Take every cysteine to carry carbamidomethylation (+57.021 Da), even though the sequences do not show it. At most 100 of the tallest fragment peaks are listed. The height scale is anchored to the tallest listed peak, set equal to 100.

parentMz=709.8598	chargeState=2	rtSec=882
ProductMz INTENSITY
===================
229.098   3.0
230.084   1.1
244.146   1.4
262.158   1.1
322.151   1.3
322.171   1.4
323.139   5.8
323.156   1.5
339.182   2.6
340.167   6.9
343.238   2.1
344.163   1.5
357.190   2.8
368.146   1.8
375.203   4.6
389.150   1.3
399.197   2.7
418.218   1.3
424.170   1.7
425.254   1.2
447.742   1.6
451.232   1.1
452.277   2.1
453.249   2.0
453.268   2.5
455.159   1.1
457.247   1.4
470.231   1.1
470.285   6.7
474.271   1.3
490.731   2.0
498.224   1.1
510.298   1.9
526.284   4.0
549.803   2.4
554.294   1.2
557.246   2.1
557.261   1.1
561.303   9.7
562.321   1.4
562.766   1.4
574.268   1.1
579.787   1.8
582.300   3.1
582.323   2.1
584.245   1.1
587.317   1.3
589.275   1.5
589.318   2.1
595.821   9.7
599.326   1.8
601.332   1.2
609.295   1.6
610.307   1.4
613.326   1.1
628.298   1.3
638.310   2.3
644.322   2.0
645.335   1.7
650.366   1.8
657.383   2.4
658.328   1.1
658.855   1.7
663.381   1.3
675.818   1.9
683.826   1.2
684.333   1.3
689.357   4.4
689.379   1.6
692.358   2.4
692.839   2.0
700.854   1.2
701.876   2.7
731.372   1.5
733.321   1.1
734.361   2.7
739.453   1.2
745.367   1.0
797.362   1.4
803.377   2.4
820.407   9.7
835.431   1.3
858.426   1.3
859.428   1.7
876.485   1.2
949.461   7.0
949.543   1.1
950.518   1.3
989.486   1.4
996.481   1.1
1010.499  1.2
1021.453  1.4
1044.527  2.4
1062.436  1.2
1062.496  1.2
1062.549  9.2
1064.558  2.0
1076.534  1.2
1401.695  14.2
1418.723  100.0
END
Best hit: NNKLEMQSVNNK
Assignment confidence: 99%
PTMs: none
Molecular formula: C57H99N19O21S
Precursor mass error: +4.7 ppm
Share of listed intensity explained: 60%
Cleavages seen: 9 of 11
Precursor neutral mass: 1417.705 Da
Stretches of unproven order: N11-K12
Fragment ions: y3+ 375.203, y4+ 474.271, y5+ 561.303, y6+ 689.357, y7+ 820.407, y8+ 949.461, y9+ 1062.549, y10++ 595.821, b2+ 229.098, b3+ 357.190, b4+ 470.285, b5+ 599.326, b7+ 858.426, b9+ 1044.527, b10++ 579.787, y4-NH3+ 457.247, y7-NH3+ 803.377, y10-NH3++ 587.317, y11-NH3++ 644.322, b3-H2O+ 339.182, b3-NH3+ 340.167, b4-NH3+ 453.249, b5-NH3+ 582.300, b11-NH3++ 628.298, precursor-H2O++ 700.854, precursor+ 1418.723

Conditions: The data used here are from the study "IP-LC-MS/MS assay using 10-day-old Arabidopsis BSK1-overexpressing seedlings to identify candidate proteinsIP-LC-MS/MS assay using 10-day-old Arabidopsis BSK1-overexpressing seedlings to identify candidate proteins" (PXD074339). Biological source: Arabidopsis thaliana. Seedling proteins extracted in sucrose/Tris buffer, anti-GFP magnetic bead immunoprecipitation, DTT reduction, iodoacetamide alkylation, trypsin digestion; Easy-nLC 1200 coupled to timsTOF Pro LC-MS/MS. Sample details: material: seedlings; time: 10 days; extract: anti-GFP immunoprecipitation. Proteins were digested with trypsin. MS/MS on timsTOF Pro, fragmentation by CID.